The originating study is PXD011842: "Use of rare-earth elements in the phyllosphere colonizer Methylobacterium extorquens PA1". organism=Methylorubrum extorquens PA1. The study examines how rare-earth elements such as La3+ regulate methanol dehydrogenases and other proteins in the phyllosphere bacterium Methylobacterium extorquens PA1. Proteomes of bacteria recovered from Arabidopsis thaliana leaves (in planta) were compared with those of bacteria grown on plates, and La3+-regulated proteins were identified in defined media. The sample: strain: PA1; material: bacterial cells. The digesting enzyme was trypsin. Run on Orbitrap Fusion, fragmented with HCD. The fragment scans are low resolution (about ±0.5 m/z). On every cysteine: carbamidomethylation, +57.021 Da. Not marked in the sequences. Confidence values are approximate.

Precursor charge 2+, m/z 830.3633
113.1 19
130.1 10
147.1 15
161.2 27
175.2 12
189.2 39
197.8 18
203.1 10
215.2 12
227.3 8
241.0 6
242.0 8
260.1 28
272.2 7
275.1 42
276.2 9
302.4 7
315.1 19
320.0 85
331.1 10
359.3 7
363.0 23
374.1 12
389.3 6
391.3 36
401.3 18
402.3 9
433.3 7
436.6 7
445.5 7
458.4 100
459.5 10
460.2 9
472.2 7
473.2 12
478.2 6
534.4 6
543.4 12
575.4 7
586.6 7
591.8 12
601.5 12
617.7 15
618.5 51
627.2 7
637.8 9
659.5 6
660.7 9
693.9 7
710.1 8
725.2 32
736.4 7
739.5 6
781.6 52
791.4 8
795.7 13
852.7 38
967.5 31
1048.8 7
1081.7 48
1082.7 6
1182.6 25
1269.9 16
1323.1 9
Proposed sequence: GMMASTNDAYCPTLK
Probability correct: 0.99
Elemental formula: C68H110N18O24S3
Mass error: +1.1 ppm
Bond coverage: 12 of 14
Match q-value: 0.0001
Source protein: Formylmethanofuran--tetrahydromethanopterin formyltransferase (ffsA, A0ABF7PFI7)
Protein positions: 222-236
Precursor neutral mass: 1658.712 Da
Order not shown by the fragments: G1-M2, P12-T13
Fragment matches:
147.1	y1
260.1	y2
458.4	y4
618.5	y5
781.6	y6
852.7	y7
967.5	y8
1081.7	y9
1182.6	y10
591.8	y10(2+)
1269.9	y11
736.4	y13(2+)
189.2	b2
320.0	b3
391.3	b4
478.2	b5
130.1	y1-NH3
601.5	y5-NH3
302.4	b3-H2O
460.2	b5-H2O
791.4	b8-NH3
161.2	a2
459.5	y4 iso1
1082.7	y9 iso1